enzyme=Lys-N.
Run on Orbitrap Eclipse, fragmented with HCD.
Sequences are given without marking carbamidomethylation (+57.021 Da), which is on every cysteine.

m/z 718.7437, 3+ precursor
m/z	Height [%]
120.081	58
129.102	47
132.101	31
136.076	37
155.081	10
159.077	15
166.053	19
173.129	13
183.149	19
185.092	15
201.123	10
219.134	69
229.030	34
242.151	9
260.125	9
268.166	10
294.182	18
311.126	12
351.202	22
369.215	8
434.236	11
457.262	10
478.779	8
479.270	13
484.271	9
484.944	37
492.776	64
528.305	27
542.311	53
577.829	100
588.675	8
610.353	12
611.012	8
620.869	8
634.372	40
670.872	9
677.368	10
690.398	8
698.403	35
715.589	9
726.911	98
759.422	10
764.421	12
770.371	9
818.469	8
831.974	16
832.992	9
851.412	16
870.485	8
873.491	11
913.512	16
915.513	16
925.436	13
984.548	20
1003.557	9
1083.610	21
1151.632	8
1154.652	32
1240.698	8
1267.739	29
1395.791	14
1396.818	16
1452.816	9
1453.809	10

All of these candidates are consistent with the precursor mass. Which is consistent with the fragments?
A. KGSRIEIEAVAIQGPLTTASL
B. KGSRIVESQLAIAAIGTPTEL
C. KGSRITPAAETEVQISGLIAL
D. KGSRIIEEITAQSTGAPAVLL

Final answer: A, KGSRIEIEAVAIQGPLTTASL. How many b and y ions match? 18 for A, 1 for B, 2 for C and 3 for D.

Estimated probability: 99%
What each peak is:
132.101 → y1
219.134 → y2
759.422 → y8
913.512 → b8
457.262 → b8++
984.548 → b9
492.776 → b9++
1083.610 → b10
542.311 → b10++
1154.652 → b11
577.829 → b11++
1267.739 → b12
634.372 → b12++
1395.791 → b13
698.403 → b13++
1452.816 → b14
726.911 → b14++
831.974 → b16++
201.123 → y2-H2O
873.491 → b17-H2O++
1003.557 → b20-NH3++
155.081 → internal GP
159.077 → internal AS
242.151 → internal IQ
260.125 → internal TAS
268.166 → internal GPL
369.215 → internal GPLT
1453.809 → b14 isotope